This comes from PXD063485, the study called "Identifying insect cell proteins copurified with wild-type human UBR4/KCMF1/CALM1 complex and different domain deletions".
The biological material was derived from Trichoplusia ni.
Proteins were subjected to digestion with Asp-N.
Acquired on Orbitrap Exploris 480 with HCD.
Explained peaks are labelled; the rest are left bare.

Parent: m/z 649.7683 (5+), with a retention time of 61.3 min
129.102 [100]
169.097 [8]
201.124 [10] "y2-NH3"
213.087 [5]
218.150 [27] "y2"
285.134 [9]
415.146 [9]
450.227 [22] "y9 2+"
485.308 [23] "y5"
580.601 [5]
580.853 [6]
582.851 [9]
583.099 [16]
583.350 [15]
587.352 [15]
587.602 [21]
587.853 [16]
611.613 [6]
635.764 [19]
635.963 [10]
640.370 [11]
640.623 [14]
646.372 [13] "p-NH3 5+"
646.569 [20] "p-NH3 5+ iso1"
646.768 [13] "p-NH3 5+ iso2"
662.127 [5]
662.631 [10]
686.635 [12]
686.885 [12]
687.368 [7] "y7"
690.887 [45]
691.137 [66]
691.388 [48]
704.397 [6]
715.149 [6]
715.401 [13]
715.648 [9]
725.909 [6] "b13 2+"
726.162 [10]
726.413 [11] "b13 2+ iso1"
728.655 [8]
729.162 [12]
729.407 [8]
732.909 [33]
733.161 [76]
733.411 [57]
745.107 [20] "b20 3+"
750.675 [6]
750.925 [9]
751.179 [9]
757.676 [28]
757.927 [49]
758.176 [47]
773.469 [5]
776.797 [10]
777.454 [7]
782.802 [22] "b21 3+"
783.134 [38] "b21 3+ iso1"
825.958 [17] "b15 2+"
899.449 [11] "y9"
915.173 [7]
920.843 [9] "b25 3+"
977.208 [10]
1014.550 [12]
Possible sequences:
#1 DQARRNNVKALALAEKRGIKLPDSDPAVKA - low
Observed mass: 3243.805 Da